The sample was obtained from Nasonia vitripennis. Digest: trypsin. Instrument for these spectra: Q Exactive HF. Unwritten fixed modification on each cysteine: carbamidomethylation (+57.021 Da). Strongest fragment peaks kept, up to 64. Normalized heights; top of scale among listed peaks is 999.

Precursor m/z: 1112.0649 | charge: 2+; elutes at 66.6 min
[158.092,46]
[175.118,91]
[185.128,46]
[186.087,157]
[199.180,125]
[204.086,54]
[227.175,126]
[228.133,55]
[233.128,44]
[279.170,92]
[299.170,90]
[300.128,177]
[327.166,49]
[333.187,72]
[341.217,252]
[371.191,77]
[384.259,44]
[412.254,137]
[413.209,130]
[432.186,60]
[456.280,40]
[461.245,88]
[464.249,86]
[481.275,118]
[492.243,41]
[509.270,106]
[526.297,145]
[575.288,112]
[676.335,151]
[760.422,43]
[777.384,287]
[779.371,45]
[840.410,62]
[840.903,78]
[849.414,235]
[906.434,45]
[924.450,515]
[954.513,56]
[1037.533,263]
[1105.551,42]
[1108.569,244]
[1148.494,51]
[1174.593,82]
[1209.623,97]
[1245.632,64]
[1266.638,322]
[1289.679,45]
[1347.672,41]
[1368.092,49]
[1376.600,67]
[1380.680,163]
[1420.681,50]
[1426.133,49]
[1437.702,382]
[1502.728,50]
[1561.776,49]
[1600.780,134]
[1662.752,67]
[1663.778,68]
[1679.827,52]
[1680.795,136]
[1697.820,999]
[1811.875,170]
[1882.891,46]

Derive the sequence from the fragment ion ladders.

The precursor has m/z 1112.0649 and charge 2+, which gives a neutral mass of 2222.115 Da.

y fragments, read from the C-terminus, starting with one water and one proton (19.018):
y1 175.118: +156.100 = R
y3 333.187: +158.069 = possibly A + S, or G + T
y ion 461.245: +128.058 = possibly Q, or A + G
y ion 575.288: +114.043 = N
y ion 676.335: +101.047 = T
y ion 777.384: +101.049 = T
y ion 924.450: +147.066 = F
y ion 1037.533: +113.083 = L/I
y ion 1108.569: +71.036 = A
y ion 1209.623: +101.054 = T
y ion 1266.638: +57.015 = G
y ion 1380.680: +114.042 = N
y ion 1437.702: +57.022 = G
y ion 1600.780: +163.078 = Y
y ion 1697.820: +97.040 = P
y ion 1811.875: +114.055 = N
Beyond the last y ion, up to the whole peptide (MH+): 411.25 = a gap, left open

b series, reading in from the N-terminus, initial value a proton (1.007):
b2 227.175: +226.168 = perhaps L/I + L/I
b3 341.217: +114.042 = N
b4 412.254: +71.037 = A
b5 526.297: +114.043 = N

Putting the steps together: <226.168>NANPYGNGTALFTTN<128.058><158.069>R. This is not a full sequence. Any L could be I.

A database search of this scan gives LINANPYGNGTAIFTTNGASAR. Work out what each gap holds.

LI accounts for the 226.168 gap (calc. 226.168).
GA accounts for the 128.058 gap (calc. 128.059).
SA accounts for the 158.069 gap (calc. 158.069).
Whole peptide: calculated 2222.108 Da, measured 2222.115.

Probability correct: 0.99
Interpreted peaks: 175.12 y1 | 333.19 y3 | 461.25 y5 | 575.29 y6 | 676.34 y7 | 777.38 y8 | 924.45 y9 | 1037.53 y10 | 1108.57 y11 | 1209.62 y12 | 1266.64 y13 | 1380.68 y14 | 1437.70 y15 | 1600.78 y16 | 1697.82 y17 | 849.41 y17++ | 1811.88 y18 | 906.43 y18++ | 1882.89 y19 | 227.18 b2 | 341.22 b3 | 412.25 b4 | 526.30 b5 | 158.09 y1-NH3 | 1420.68 y15-NH3 | 1680.80 y17-NH3 | 840.41 y17-H2O++ | 840.90 y17-NH3++ | 509.27 b5-NH3 | 199.18 a2 | 384.26 a4 | 185.13 int AI | 186.09 int NA | 228.13 int IN | 299.17 int INA | 300.13 int NAN | 432.19 int NPYG